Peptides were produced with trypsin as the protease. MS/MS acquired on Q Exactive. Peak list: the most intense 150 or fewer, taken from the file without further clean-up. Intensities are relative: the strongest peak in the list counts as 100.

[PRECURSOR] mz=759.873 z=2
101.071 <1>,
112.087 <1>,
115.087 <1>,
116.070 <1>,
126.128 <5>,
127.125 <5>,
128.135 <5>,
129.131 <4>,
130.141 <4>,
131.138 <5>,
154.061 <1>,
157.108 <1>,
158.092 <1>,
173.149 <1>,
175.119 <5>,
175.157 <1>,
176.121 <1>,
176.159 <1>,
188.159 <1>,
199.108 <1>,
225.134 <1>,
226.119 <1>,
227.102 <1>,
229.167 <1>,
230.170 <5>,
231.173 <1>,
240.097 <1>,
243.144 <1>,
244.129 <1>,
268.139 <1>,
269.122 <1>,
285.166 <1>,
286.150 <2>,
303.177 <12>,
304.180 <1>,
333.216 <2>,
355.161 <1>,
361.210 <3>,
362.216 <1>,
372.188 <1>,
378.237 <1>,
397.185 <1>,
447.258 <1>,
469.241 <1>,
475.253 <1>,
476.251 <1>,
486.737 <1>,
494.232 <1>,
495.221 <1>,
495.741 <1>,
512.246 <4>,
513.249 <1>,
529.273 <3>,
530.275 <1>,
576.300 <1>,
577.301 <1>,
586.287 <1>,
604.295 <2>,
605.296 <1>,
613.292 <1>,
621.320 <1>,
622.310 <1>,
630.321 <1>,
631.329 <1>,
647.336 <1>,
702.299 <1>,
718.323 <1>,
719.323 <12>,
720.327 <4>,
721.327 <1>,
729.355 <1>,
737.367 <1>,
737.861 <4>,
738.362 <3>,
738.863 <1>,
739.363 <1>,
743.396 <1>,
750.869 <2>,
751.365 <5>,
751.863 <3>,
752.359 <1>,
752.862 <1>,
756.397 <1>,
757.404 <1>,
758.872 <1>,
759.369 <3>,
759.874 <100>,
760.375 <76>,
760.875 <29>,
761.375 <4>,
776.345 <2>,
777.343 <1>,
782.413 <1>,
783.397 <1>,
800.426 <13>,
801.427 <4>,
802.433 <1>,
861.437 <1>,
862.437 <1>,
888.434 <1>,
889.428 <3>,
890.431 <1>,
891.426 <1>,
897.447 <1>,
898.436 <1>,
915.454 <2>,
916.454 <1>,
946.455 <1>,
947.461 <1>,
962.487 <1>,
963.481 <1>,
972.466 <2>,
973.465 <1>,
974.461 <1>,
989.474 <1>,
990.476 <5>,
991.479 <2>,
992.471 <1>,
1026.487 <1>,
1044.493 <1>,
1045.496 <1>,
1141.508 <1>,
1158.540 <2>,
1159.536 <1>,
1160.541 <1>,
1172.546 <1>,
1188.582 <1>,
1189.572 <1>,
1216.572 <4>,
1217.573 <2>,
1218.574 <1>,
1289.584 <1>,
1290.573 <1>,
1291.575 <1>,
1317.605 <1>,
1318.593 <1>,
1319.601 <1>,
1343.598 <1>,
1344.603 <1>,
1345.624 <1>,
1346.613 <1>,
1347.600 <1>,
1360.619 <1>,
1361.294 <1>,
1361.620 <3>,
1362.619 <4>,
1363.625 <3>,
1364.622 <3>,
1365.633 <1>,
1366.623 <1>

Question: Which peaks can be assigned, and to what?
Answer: [(175.119, "y1"), (303.177, "y2"), (529.273, "y4"), (630.321, "y5"), (800.426, "y7"), (915.454, "y8"), (1044.493, "y9"), (1158.540, "y10"), (361.210, "b1"), (475.253, "b2"), (604.295, "b3"), (719.323, "b4"), (776.345, "b5"), (889.428, "b6"), (990.476, "b7"), (1216.572, "b9"), (157.108, "y1-H2O"), (158.092, "y1-NH3"), (285.166, "y2-H2O"), (286.150, "y2-NH3"), (512.246, "y4-NH3"), (613.292, "y5-NH3"), (782.413, "y7-H2O"), (783.397, "y7-NH3"), (897.447, "y8-H2O"), (1026.487, "y9-H2O"), (1141.508, "y10-NH3"), (586.287, "b3-H2O"), (702.299, "b4-NH3"), (972.466, "b7-H2O"), (333.216, "a1"), (447.258, "a2"), (576.300, "a3"), (861.437, "a6"), (962.487, "a7"), (1188.582, "a9"), (750.869, "precursor-H2O(2+)"), (751.365, "precursor-NH3(2+)"), (759.874, "precursor(2+)"), (199.108, "internal TP"), (227.102, "internal PE"), (355.161, "internal PEQ"), (101.071, "Imm-Q"), (112.087, "Imm-R-NH3"), (230.170, "intact tag"), (126.128, "reporter"), (127.125, "reporter"), (128.135, "reporter"), (129.131, "reporter"), (130.141, "reporter"), (131.138, "reporter"), (176.121, "y1 13C"), (231.173, "intact tag 13C"), (304.180, "y2 13C"), (362.216, "b1 13C"), (513.249, "y4-NH3 13C"), (530.275, "y4 13C"), (577.301, "a3 13C"), (605.296, "b3 13C"), (631.329, "y5 13C"), (720.327, "b4 13C"), (721.327, "b4 13C2"), (751.863, "precursor-NH3(2+) 13C"), (752.359, "precursor-NH3(2+) 13C2"), (752.862, "precursor-NH3(2+) 13C3"), (760.375, "precursor(2+) 13C"), (760.875, "precursor(2+) 13C2"), (761.375, "precursor(2+) 13C3"), (777.343, "b5 13C"), (801.427, "y7 13C"), (802.433, "y7 13C2"), (862.437, "a6 13C"), (890.431, "b6 13C"), (916.454, "y8 13C"), (973.465, "b7-H2O 13C"), (974.461, "b7-H2O 13C2"), (991.479, "b7 13C"), (1045.496, "y9 13C"), (1159.536, "y10 13C"), (1160.541, "y10 13C2"), (1217.573, "b9 13C"), (1218.574, "b9 13C2")]

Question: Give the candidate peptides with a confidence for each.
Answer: [TMT6plex]-MNEDGLTPEQR
Confidence: 99%
Runners-up: none found

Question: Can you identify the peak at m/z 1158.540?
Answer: Ion: y10. m/z: 1158.540. Corresponds to the last 10 residues (NEDGLTPEQR), charge 1+.

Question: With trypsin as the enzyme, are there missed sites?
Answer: None were missed.

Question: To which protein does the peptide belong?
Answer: Visinin-like protein 1 (Vsnl1, P62761), residues 140 to 150.

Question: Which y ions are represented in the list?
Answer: y1, y2, y4, y5, y7, y8, y9 and y10.